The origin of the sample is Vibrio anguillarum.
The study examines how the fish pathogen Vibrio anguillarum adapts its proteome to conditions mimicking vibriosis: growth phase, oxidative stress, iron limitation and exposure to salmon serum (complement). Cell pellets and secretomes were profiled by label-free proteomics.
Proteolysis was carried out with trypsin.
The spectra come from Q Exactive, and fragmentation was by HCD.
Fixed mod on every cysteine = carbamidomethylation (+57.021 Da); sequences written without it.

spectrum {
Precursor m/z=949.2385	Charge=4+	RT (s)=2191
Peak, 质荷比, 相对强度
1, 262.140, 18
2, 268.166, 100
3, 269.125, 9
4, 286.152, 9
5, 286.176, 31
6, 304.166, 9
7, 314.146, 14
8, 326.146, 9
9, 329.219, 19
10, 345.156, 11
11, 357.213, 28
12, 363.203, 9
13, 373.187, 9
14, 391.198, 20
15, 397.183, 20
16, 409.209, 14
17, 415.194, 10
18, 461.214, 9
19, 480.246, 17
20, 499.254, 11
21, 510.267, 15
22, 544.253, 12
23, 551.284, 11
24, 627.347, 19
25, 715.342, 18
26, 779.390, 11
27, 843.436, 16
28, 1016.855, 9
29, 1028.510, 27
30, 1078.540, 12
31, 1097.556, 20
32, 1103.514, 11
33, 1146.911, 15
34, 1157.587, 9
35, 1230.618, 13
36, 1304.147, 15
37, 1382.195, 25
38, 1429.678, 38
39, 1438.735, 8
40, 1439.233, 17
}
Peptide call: ITAAFGGGAATIGVFFEKPGTDKKPGTAGFYNAAAFDK - strong, 90%
PTMs: none
Elemental formula: C176H261N43O51
Theoretical neutral mass: 3792.9152 Da
Error: +2.6 ppm
Share of listed intensity explained: 77%
Cleavages seen: 18 of 37
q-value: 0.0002
Source protein: Enoyl-[acyl-carrier-protein] reductase [NADH] (fabV, A0A191W4L6)
Measured neutral mass: 3792.925 Da
Residues whose order the peaks leave open: I1-A3, G7-A9, A10-T11, G13-V14, F16-K18, P19-D22, P25-A28, G29-A33, D37-K38
What each peak is: y2 262.14; b3-H2O 268.17; b3 286.18; int GVF 304.17; a4 329.22; b4 357.21; y3-H2O 391.20; y3 409.21; y4 480.25; int PGTDK 499.25; y5 551.28; int PGTDKK 627.35; y14++ 715.34; y15++ 779.39; y16++ 843.44; y29+++ 1016.86; y20++ 1028.51; y32+++ 1078.54; y33+++ 1097.56; y10 1103.51; y23++ 1230.62; y24++ 1304.15; y26++ 1382.20; y14 1429.68; y27++ 1438.74; y27++ isotope 1439.23